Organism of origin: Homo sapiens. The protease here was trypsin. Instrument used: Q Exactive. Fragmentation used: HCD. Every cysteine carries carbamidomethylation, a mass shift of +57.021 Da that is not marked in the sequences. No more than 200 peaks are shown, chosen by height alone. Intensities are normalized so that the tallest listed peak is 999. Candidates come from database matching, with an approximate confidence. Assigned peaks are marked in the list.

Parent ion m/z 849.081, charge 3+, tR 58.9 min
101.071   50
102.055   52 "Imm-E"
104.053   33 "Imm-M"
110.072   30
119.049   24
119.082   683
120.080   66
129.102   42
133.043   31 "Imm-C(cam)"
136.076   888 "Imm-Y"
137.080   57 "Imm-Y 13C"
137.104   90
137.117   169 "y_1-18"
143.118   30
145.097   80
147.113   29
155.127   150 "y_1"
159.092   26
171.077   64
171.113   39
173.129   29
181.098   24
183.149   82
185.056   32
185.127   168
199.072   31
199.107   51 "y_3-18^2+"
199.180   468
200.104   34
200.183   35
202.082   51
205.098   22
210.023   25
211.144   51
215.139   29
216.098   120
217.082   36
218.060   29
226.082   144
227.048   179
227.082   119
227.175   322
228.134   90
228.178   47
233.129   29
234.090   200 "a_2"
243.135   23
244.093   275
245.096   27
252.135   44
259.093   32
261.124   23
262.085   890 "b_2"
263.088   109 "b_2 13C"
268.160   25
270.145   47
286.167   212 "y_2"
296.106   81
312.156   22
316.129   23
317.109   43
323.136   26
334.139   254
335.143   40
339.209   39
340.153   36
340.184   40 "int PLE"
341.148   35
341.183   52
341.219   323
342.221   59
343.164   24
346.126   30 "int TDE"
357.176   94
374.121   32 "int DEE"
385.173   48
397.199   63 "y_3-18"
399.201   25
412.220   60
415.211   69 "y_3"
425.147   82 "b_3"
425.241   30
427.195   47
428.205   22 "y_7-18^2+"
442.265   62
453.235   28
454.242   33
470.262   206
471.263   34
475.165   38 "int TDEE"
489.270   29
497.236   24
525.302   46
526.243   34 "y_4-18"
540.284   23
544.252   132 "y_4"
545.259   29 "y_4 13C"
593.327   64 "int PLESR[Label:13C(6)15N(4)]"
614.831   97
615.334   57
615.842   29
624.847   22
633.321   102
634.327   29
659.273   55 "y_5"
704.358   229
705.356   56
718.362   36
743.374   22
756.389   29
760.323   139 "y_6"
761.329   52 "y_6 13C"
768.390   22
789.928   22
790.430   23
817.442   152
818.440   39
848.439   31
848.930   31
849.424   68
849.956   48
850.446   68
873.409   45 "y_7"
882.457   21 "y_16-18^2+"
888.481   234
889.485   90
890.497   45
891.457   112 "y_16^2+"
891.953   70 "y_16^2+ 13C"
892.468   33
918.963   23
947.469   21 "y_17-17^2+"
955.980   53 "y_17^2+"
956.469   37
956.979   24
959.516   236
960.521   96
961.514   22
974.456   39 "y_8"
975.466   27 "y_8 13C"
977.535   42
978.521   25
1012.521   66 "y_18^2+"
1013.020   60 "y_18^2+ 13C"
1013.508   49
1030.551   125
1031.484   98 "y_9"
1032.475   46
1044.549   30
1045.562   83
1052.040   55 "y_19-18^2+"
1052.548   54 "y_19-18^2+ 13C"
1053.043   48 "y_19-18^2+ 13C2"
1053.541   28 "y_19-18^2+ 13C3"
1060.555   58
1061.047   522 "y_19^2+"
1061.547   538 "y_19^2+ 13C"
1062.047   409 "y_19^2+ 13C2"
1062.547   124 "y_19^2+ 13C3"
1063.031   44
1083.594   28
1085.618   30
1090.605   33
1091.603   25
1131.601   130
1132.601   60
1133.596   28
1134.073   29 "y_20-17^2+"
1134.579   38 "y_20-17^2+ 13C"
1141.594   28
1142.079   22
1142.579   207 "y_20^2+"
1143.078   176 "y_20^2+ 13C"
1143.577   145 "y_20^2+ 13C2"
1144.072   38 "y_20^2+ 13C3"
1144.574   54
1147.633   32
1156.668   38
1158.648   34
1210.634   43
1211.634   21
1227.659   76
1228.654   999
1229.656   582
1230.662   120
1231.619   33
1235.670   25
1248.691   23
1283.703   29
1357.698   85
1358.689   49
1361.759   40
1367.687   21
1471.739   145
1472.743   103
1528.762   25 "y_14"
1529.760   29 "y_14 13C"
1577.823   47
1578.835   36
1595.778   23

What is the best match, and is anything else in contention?
TCYPLESR[Label:13C(6)15N(4)]PSLSLGTITDEEMK[Label:13C(6)15N(2)]
Conf.: 0.99
Other possibilities: -

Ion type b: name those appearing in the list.
b2 and b3.